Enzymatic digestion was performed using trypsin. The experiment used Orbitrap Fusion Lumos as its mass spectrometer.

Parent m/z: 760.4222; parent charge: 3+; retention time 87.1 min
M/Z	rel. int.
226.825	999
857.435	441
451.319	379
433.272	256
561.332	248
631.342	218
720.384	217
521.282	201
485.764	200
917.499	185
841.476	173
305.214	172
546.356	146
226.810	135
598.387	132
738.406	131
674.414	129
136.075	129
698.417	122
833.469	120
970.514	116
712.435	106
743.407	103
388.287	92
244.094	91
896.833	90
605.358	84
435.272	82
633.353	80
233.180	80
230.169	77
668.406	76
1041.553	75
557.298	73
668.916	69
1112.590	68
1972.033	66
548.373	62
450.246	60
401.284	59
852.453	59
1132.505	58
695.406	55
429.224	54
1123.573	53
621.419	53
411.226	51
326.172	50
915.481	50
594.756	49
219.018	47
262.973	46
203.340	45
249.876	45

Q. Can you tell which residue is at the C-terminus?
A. K, that is, lysine.

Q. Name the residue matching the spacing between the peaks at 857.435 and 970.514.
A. Here the gap is 113.079, a match for leucine or isoleucine (L/I) with its residue mass of 113.084.

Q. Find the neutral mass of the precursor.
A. A neutral mass of 2278.245 Da follows from (m/z − 1.00728) × 3.

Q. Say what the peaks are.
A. 857.435 [b(4)] | 451.319 [y(1)] | 631.342 [b(2)] | 841.476 [y(4)] | 305.214 [cleaved tag] | 598.387 [y(2)] | 136.075 [Y immonium] | 970.514 [b(5)] | 712.435 [y(3)] | 1041.553 [b(6)] | 1112.590 [b(7)] | 695.406 [y(3)-NH3] | 411.226 [int(PELA)]

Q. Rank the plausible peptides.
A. [TMTpro]-YYPELAALNVENFK[TMTpro]
P(correct): 0.99
Close rivals: none

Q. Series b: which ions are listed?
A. b2, b4, b5, b6 and b7.